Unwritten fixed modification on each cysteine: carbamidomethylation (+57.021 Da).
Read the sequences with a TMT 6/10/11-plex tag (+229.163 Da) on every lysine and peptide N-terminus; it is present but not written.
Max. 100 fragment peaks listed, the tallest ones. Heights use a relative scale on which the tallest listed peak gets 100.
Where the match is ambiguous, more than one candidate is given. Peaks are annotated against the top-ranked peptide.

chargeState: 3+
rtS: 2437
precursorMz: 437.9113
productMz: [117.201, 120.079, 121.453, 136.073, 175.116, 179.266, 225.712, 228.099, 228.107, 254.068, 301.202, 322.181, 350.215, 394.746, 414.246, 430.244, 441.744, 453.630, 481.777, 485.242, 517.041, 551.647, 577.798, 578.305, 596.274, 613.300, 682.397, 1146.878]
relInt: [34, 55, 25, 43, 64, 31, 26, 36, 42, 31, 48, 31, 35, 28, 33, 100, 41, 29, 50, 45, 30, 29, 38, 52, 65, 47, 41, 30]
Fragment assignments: 175.12 y1, 322.18 y2, 485.24 y3, 613.30 y4, 441.74 y6^2, 301.20 b1, 430.24 b2, 350.22 b4^2, 414.25 b5^2, 596.27 y4-NH3, 682.40 b4-NH3, 120.08 immonium F, 136.07 immonium Y
Proposed sequence: AELRQYFR [99%]
Elemental formula: C57[13C]4H95N16[15N]O15
Precursor mass error: -13.5 ppm
Explained intensity: 56%
Cleavages seen: 6 of 7
Species: Mus musculus
Measured neutral mass: 1310.712 Da
Order not shown by the fragments: L3-R4

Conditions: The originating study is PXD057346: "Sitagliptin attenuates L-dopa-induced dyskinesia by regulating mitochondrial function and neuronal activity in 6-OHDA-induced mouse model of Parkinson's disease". Derived from Mus musculus. Sample details: run type: fraction series; material: striatum; mixed conditions: vehicle + L-dopa and sitagliptin + L-dopa; fraction: fraction 09. Protease used: trypsin. The mass spectrometer used was Orbitrap Exploris 240, with HCD as the fragmentation method.